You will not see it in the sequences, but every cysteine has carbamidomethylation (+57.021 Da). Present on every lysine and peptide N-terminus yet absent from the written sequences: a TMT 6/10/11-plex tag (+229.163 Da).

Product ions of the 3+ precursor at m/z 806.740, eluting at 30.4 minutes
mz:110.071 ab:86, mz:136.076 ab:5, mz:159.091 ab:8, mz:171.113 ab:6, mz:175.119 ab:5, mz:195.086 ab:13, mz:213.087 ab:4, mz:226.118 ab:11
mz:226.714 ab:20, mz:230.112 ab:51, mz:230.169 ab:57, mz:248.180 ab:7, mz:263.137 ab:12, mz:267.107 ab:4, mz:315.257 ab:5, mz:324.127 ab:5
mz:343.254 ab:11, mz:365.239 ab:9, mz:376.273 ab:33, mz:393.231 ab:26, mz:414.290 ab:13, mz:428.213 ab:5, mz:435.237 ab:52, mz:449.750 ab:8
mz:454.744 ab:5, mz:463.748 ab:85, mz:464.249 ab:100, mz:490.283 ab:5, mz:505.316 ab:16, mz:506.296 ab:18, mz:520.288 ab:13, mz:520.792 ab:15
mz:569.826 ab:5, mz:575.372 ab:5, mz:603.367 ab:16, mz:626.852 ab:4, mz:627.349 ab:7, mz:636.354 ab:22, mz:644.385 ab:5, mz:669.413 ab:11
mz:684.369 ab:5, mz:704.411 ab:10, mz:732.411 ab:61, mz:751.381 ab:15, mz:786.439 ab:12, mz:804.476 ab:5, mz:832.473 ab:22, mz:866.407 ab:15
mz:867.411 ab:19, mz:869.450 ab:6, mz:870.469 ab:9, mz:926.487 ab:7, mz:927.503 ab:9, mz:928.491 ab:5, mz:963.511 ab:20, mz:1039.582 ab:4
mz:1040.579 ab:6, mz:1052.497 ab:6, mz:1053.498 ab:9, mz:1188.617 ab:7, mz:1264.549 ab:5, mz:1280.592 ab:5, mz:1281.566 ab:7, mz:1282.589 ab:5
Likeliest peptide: YPIEHGIVNNWDDMEK
How sure: 99%
Close rivals: none close
Elemental formula: C103[13C]8H166N24[15N]2O32S | Monoisotopic mass: 2417.2091 Da | Intensity explained: 66% | Cleavages seen: 13 of 15 | Observed mass: 2417.198 Da | Stretches of unproven order: N9-W11
Fragment matches:
immonium H	110.071
immonium Y	136.076
immonium W	159.091
internal-GI	171.113
internal-HG	195.086
tag ion	230.169
internal-EH	267.107
internal-EHG	324.127
a1	365.239
y1	376.273
b1	393.231
b5^2+	435.237
b6-H2O^2+	454.744
b6^2+	463.748
b6^2+ iso1	464.249
b2	490.283
y2	505.316
b7^2+	520.288
b7^2+ iso1	520.792
b8^2+	569.826
a3	575.372
b3	603.367
y3	636.354
a4	704.411
b4	732.411
y4	751.381
y5	866.407
b6	926.487

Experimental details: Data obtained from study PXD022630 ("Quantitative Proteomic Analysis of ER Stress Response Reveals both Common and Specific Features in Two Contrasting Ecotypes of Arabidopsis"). Biological source: Arabidopsis thaliana. Conditions of this sample: material: whole seedlings. Digestion was done with trypsin. Measured on Q Exactive (HCD).